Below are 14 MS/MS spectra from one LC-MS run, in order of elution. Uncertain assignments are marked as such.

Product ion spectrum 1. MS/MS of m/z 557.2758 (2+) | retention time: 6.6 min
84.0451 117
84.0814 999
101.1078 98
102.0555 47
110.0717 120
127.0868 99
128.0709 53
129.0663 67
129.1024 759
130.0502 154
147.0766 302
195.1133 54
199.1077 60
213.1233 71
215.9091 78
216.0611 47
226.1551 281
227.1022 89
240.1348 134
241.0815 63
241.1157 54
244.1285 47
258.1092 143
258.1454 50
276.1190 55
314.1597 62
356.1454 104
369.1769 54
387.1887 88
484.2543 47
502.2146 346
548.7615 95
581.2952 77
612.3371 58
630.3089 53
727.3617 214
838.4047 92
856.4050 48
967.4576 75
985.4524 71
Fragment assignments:
147.0766	y1
276.1190	y2
502.2146	y4
630.3089	y5
727.3617	y6
856.4050	y7
985.4524	y8
258.1454	b2
387.1887	b3
612.3371	b5
129.0663	y1-H2O
130.0502	y1-NH3
258.1092	y2-H2O
240.1348	b2-H2O
241.1157	b2-NH3
369.1769	b3-H2O
101.1078	a1
548.7615	precursor-NH3²⁺
356.1454	int. EEP
581.2952	int. PKPEE
84.0451	imm. E-H2O
84.0814	imm. K-NH3
102.0555	imm. E
Candidate peptides:
1) KEEPKPEEQ (99%)

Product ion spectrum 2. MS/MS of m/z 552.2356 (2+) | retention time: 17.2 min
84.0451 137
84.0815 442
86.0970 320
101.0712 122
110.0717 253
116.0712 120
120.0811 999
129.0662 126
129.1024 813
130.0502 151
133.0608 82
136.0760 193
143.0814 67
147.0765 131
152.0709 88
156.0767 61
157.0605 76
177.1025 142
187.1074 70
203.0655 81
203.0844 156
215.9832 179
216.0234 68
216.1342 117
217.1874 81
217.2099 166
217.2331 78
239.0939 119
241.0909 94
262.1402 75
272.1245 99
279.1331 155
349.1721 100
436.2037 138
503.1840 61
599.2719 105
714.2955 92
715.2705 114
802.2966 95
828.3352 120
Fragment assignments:
262.1402	y2
349.1721	y3
436.2037	y4
599.2719	y5
714.2955	y6
828.3352	y7
129.0662	b2
101.0712	a2
84.0815	imm. K-NH3
120.0811	imm. F
136.0760	imm. Y
Candidate peptides:
1) AGFNDYSSKD (99%)

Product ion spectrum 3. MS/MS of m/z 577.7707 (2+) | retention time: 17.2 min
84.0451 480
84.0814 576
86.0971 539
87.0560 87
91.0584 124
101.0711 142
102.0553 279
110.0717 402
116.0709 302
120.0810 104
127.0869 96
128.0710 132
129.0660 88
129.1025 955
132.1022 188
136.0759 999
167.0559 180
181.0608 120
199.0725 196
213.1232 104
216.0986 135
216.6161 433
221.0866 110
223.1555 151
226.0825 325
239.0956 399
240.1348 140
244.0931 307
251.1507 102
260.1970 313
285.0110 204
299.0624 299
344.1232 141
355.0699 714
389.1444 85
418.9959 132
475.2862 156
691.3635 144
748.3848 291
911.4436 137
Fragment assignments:
132.1022	y1
260.1970	y2
475.2862	y4
691.3635	y6
748.3848	y7
911.4436	y8
244.0931	b2
226.0825	b2-H2O
389.1444	b3-H2O
102.0553	a1
216.0986	a2
84.0451	imm. E-H2O
84.0814	imm. K-NH3
86.0971	imm. L/I
87.0560	imm. N
101.0711	imm. Q
136.0759	imm. Y
Candidate peptides:
1) ENYGSESQKL (99%)

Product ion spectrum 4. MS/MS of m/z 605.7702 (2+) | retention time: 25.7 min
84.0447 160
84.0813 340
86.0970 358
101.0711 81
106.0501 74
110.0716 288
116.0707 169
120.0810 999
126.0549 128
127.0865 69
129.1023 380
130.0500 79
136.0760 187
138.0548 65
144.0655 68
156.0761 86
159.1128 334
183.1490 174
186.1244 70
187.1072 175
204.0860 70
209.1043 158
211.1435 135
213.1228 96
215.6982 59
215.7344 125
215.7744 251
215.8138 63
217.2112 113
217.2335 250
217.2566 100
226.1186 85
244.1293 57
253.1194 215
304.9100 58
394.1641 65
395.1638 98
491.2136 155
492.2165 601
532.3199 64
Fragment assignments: no assignments
Candidate peptides: no peptide assigned

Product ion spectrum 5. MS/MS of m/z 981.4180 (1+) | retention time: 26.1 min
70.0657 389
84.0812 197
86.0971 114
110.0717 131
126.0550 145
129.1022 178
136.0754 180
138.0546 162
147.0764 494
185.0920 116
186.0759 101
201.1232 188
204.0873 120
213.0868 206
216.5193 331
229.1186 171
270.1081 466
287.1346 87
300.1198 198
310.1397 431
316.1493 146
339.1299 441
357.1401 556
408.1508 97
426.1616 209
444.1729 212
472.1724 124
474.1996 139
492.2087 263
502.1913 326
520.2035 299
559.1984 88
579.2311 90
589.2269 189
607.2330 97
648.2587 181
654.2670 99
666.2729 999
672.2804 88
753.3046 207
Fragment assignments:
147.0764	y1
310.1397	y2
666.2729	y6
753.3046	y7
229.1186	b2
316.1493	b3
672.2804	b7
648.2587	y6-H2O
654.2670	b7-H2O
201.1232	a2
270.1081	int. PDG
300.1198	int. SPD
357.1401	int. SPDG
520.2035	int. PDGSY
70.0657	imm. P
86.0971	imm. L/I
136.0754	imm. Y
Candidate peptides:
1) DISPDGSYQ (90%)

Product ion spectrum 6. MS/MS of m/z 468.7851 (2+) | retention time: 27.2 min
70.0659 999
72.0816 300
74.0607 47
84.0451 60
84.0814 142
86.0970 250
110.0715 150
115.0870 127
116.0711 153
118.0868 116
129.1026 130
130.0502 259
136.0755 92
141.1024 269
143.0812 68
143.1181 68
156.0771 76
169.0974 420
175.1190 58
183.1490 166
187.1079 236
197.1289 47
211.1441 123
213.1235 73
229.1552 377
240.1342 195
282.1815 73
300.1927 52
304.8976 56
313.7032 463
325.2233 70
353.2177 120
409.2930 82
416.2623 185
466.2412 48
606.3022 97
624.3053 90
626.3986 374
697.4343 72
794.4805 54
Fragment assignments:
175.1190	y1
416.2623	y4
626.3986	y6
313.7032	y6²⁺
697.4343	y7
794.4805	y8
143.0812	b2
240.1342	b3
115.0870	a2
141.1024	int. AP-CO
169.0974	int. AP
183.1490	int. PI-CO
211.1441	int. PI
282.1815	int. API
70.0659	imm. P
72.0816	imm. V
86.0970	imm. L/I
Candidate peptides:
1) AAPAPIVAAR (90%)

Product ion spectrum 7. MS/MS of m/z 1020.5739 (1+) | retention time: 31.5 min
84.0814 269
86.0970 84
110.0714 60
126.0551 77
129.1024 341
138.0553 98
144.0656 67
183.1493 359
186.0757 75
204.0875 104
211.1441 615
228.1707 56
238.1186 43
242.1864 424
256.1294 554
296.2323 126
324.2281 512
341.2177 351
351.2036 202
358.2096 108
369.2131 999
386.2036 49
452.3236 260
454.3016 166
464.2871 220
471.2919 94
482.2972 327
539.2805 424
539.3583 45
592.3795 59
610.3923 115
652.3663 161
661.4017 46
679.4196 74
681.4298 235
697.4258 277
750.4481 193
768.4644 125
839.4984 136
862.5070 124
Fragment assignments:
539.2805	y5
652.3663	y6
862.5070	y8
256.1294	b3
369.2131	b4
482.2972	b5
610.3923	b6
697.4258	b7
768.4644	b8
839.4984	b9
464.2871	b5-H2O
592.3795	b6-H2O
679.4196	b7-H2O
750.4481	b8-H2O
341.2177	a4
454.3016	a5
183.1493	int. PI-CO
211.1441	int. PI
242.1864	int. IK
324.2281	int. PII
358.2096	int. KSAA
452.3236	int. PIIK
539.3583	int. PIIKS
84.0814	imm. K-NH3
86.0970	imm. L/I
Candidate peptides:
1) SAPIIKSAAY (85%)
2) SAPLIKSAAY (10%)
The I/L forms fit the peaks equally well.

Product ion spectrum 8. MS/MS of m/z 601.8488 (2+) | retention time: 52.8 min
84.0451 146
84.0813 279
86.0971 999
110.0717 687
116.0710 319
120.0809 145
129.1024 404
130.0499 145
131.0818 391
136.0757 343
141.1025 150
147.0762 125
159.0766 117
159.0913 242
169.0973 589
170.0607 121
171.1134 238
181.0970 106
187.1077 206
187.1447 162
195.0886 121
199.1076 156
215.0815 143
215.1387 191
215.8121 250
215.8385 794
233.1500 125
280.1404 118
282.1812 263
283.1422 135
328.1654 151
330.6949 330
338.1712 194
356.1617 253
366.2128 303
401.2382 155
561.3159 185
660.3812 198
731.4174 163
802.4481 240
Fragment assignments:
233.1500	y2
401.2382	y4
280.1404	b3
561.3159	b6
660.3812	b7
330.6949	b7²⁺
731.4174	b8
366.2128	b8²⁺
802.4481	b9
215.1387	y2-H2O
282.1812	int. PAL
86.0971	imm. L/I
110.0717	imm. H
Candidate peptides:
1) HAAPALVAAPALT (95%)

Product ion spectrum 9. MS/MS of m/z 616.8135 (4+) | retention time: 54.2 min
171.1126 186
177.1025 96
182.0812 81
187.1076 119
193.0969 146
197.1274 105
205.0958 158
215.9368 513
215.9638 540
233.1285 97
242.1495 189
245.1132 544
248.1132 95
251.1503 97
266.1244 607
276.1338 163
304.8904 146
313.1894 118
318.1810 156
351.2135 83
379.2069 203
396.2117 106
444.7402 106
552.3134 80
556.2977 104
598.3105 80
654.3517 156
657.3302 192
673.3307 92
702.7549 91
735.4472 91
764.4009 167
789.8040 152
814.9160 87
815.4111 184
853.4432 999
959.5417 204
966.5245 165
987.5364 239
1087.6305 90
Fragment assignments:
1087.6305	y10
654.3517	y12²⁺
764.4009	y14²⁺
814.9160	y15²⁺
673.3307	b8
Candidate peptides:
1) SAGFAAPAYTGYGYGIDAWKKKAA (60%)
2) anything else (40%)

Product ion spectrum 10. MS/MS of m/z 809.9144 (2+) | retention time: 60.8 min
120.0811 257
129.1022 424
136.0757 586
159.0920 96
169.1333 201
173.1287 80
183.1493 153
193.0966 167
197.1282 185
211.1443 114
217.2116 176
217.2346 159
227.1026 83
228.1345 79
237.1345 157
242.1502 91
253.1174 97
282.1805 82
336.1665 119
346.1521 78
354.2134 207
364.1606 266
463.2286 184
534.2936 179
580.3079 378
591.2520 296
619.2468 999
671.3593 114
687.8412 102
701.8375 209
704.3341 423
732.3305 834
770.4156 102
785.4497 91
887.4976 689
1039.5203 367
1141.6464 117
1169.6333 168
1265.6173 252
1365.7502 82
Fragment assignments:
354.2134	y3
580.3079	y5
887.4976	y8
619.2468	b6
732.3305	b7
1039.5203	b10
1265.6173	b12
701.8375	b13²⁺
591.2520	a6
704.3341	a7
183.1493	int. IP-CO
211.1443	int. IP
227.1026	int. PE
237.1345	int. HV
346.1521	int. PEH-H2O
364.1606	int. PEH
463.2286	int. DHIP
534.2936	int. PPIPE
Candidate peptides:
1) (pyro)-QPTGDHIPPIPEHVV (90%)

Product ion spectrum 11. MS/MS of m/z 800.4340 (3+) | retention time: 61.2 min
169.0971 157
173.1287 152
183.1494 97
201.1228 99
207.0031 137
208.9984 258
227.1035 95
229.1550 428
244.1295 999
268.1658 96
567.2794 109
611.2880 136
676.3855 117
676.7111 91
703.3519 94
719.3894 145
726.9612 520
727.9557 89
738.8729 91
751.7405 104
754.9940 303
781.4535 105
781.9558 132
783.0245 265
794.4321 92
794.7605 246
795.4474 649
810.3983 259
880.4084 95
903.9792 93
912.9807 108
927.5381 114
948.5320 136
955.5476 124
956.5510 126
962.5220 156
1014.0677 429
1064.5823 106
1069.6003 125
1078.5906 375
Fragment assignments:
244.1295	y2
810.3983	y7
676.3855	b11²⁺
795.4474	b13²⁺
956.5510	b16²⁺
1014.0677	b17²⁺
1078.5906	b18²⁺
227.1035	y2-NH3
1064.5823	b9-H2O
794.4321	precursor-H2O³⁺
794.7605	precursor-NH3³⁺
567.2794	int. PPKDE
Candidate peptides:
1) EAILRALEWIRTHPPKDEPQ (90%)

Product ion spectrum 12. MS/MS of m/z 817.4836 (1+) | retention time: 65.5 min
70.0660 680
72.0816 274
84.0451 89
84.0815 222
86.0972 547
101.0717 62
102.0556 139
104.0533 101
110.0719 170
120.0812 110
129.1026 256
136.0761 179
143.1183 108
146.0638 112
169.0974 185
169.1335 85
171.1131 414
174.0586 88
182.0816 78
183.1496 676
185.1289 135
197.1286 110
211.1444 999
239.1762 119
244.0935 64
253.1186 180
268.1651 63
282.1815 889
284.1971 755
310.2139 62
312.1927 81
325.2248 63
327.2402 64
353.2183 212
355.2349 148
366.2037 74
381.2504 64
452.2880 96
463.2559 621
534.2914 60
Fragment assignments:
182.0816	y1
253.1186	y2
366.2037	y3
463.2559	y4
534.2914	y5
171.1131	b2
284.1971	b3
355.2349	b4
452.2880	b5
143.1183	a2
327.2402	a4
169.0974	int. AP
183.1496	int. PI-CO
185.1289	int. IA
211.1444	int. PI
282.1815	int. IAP
353.2183	int. APIA
70.0660	imm. P
86.0972	imm. L/I
136.0761	imm. Y
Candidate peptides:
1) GIIAPIAY (95%)

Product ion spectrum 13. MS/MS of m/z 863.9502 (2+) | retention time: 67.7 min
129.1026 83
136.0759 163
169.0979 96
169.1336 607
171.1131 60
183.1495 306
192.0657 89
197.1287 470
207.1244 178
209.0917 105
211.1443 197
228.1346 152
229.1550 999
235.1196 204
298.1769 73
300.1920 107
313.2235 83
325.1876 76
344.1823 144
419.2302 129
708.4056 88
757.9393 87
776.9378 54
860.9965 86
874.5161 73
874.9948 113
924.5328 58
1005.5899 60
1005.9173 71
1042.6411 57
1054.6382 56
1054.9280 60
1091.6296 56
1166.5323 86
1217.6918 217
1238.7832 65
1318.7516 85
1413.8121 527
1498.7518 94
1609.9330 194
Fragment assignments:
229.1550	y2
300.1920	y3
171.1131	b2
228.1346	b3
1498.7518	b16
211.1443	y2-H2O
136.0759	imm. Y
Candidate peptides:
1) LGGLGYSAWGHGATVAPL (60%)
2) anything else (40%)

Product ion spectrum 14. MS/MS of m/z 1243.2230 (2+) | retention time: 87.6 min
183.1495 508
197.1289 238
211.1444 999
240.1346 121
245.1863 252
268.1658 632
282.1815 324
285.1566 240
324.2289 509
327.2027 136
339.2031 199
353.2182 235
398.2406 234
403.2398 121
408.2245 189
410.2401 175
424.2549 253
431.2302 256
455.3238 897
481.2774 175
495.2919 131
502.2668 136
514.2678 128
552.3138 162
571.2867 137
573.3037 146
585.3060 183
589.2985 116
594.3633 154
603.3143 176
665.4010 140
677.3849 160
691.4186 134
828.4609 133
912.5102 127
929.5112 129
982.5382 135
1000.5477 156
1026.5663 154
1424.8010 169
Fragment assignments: no assignments
Candidate peptides: unknown

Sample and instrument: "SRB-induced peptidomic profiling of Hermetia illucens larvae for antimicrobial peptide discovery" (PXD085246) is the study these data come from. Source organism: Hermetia illucens. Sample conditions: material: whole larvae; time: fifth-instar larvae, 24 h after challenge; treatment: untreated control; extract: 8 M urea lysate, ultrafiltration filtrate (peptides). Protease treatment was omitted before the peptides were measured. The measurements used Q Exactive HF-X as the mass spectrometer and HCD for fragmentation.